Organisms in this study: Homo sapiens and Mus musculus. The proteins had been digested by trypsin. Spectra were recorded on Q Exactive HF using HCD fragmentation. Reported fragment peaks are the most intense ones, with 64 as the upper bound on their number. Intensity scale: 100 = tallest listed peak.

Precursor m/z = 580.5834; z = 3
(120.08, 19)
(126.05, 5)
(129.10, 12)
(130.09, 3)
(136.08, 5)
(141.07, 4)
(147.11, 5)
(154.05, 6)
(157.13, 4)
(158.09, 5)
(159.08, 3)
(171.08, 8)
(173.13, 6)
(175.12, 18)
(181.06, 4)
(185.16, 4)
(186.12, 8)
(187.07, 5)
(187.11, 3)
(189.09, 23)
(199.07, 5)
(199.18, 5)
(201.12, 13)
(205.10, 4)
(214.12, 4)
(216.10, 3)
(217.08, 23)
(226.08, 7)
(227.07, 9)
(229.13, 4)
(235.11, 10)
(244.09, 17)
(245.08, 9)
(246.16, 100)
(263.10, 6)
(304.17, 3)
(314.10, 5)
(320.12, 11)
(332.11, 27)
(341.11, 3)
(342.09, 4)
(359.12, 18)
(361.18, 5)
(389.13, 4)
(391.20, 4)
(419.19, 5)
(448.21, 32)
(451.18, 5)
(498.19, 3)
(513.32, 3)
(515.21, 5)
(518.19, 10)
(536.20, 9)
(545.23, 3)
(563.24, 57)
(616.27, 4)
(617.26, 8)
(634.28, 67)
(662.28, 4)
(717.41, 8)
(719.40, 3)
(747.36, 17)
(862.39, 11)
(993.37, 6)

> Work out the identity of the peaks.
F immonium 120.08, y1-NH3 158.09, internal-AD-CO 159.08, y1 175.12, internal-VN-CO 186.12, internal-AD 187.07, a2 189.09, b2-H2O 199.07, internal-FG 205.10, internal-VN 214.12, y4-NH3++ 216.10, b2 217.08, internal-NE-H2O 226.08, internal-ED-H2O 227.07, y2-NH3 229.13, internal-DF-CO 235.11, internal-NE 244.09, internal-ED 245.08, y2 246.16, internal-DF 263.10, internal-FGV 304.17, b3-H2O 314.10, internal-DFG 320.12, b3 332.11, internal-NED-H2O 341.11, internal-NED 359.12, y3 361.18, internal-ADSD 389.13, internal-DFGV 419.19, y4 448.21, b5-H2O 518.19, b5 536.20, y5-H2O 545.23, y5 563.24, y6-H2O 616.27, b6-H2O 617.26, y6 634.28, y7 747.36, y8 862.39, b9 993.37

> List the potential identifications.
SEDFGVNEDLADSDAR
Certainty: secure